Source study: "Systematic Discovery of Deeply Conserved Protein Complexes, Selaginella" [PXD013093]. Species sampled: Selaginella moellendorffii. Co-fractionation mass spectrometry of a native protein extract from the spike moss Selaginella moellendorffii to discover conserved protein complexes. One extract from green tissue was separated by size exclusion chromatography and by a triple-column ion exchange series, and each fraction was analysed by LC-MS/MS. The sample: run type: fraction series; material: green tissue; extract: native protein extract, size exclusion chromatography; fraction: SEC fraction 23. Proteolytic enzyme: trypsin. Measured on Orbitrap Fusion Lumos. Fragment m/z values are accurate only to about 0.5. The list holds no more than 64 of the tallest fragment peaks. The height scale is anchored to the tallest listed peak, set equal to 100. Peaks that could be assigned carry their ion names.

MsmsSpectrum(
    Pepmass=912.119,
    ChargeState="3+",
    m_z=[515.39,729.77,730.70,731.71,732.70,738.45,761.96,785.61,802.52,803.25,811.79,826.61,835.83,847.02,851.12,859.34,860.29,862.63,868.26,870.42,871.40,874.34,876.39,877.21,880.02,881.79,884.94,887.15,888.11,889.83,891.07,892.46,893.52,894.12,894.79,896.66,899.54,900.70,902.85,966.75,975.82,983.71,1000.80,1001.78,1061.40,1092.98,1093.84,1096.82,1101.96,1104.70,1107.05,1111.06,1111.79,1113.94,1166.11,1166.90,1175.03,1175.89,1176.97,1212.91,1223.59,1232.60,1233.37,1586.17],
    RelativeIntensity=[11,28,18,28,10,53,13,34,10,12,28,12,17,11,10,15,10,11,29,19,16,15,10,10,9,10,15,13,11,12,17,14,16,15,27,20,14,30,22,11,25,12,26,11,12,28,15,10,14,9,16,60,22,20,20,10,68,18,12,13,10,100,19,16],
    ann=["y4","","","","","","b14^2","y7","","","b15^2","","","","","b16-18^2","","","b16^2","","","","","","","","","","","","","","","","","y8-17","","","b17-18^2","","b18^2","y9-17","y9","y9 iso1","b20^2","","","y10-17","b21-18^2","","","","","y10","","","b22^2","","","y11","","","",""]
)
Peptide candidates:
* ARPDFYLTATDDGVVLSQGNVQDPR - 0.90
Formula: C118H184N34O41
Monoisotopic mass: 2733.3358 Da
Intensity explained: 31%
Backbone bonds with an ion: 7 of 24
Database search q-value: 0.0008
Measured neutral mass: 2733.335 Da